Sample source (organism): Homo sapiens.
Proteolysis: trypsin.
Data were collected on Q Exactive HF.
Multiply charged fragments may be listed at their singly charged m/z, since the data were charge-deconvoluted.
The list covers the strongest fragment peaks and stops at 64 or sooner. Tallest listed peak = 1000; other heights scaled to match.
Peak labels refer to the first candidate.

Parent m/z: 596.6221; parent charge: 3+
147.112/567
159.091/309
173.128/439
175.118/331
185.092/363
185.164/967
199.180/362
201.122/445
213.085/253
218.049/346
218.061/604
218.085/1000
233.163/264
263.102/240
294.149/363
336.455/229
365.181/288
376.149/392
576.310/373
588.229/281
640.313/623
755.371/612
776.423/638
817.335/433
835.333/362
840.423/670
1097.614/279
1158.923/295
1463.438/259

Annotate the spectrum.
y1 147.112
y2 294.149
y3 365.181
y5 640.313
y7 840.423
b2 213.085
b3 376.149
b7 835.333
y5-CH4SO 576.310
y7-CH4SO 776.423
b5-H2O 588.229
b7-H2O 817.335
a2 185.092

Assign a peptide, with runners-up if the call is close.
{"DPYTEQTISLFQAM[+15.9949]K": "almost certain"}